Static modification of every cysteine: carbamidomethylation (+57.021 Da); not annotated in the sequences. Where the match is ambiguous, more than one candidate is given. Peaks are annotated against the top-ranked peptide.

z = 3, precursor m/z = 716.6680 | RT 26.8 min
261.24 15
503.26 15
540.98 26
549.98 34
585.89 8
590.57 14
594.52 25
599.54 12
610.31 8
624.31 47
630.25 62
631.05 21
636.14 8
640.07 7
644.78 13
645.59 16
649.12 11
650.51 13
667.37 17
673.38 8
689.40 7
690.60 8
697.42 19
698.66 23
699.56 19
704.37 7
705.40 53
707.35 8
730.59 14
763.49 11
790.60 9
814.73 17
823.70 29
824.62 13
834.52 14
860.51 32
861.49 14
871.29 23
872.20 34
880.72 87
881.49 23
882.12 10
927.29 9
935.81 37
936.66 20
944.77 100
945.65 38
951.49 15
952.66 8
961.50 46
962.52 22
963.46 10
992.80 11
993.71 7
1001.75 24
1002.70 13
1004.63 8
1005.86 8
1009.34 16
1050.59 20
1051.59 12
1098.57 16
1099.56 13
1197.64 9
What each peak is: y5+ (610.31), y6+ +S (697.42), y7+ +Y (860.51), y8+ +T (961.50), y9+ +H (1098.57), y9++ (549.98), y10+ +V (1197.64), y10++ (599.54), y11++ +V (649.12), y12++ +Y (730.59), y13++ +W (823.70), y14++ +N (880.72), y16++ +EK (1009.34), y16+++ (673.38), b4+ (503.26), b5+ +W (689.40), b7+ +YV (951.49), b8+ +V (1050.59), b9++ +H (594.52), b10++ +T (644.78), b16++ (1001.75), y11-H2O++ (640.07), b6-H2O+ (834.52), b10-H2O++ (636.14), y2+ or b2+ (261.24), y15+++ or b15+++ (630.25), y15++ or b15++ (944.77), y7+ M+1 (861.49), b7+ M+1 (952.66), y8+ M+1 (962.52), b8+ M+1 (1051.59), y9+ M+1 (1099.56)
ID: MEKNWYVVHTYSGYENK
Match probability: 99%
Modifications: none | Matched intensity: 56% | Backbone bonds with an ion: 12 of 16 | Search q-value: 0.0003 | Protein match: Transcription termination/antitermination protein NusG (nusG, Q06795) | Residues: 1-17 | Protein's organism: Bacillus subtilis

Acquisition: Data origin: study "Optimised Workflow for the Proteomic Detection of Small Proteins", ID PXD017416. Source organism: Bacillus subtilis subsp. subtilis str. 168. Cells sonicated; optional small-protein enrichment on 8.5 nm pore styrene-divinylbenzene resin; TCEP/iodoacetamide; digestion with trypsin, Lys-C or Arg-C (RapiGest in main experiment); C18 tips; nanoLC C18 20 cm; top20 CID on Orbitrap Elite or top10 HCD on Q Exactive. The sample: strain: 168 trp+; material: cells (intracellular proteins); extract: Arg-C digest; method: LTQ Orbitrap Elite, CID. Digestion enzyme: trypsin. Fragmented by CID. Low-resolution MS/MS; allow 0.5 m/z on fragment masses.